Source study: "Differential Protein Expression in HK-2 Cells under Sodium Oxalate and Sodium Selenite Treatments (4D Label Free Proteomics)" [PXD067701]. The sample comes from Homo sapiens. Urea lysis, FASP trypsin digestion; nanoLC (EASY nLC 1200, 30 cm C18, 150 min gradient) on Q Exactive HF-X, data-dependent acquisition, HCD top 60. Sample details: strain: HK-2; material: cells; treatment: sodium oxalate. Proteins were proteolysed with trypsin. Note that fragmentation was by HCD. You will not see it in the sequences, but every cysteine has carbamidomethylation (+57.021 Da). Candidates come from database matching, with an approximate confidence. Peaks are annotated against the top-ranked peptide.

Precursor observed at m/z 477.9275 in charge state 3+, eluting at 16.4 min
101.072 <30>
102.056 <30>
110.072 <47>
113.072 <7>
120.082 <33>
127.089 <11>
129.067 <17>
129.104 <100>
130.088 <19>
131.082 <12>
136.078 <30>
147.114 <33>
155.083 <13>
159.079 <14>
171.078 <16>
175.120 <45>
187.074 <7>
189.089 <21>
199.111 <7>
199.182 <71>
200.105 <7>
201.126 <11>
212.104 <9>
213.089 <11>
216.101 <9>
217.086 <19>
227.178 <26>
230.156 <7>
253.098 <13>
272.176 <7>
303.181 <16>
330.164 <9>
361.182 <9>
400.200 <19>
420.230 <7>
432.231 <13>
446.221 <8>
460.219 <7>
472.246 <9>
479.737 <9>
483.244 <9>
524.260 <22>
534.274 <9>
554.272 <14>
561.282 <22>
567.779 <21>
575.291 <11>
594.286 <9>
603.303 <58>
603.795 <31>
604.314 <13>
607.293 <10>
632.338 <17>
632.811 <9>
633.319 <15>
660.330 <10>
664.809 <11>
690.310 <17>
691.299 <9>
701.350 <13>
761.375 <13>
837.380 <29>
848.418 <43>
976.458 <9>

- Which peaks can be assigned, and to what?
  imm Q 101.072 | imm E 102.056 | y1 175.120 | a2 199.182 | b2 227.178 | precursor-NH3³⁺ 472.246 | y8-H2O²⁺ 479.737 | y9²⁺ 524.260 | y10²⁺ 567.779 | y11-H2O²⁺ 594.286 | y11²⁺ 603.303 | y5 632.338 | y6 761.375 | y7 848.418

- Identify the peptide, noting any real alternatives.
  - LLASAQSEAEKER (0.99)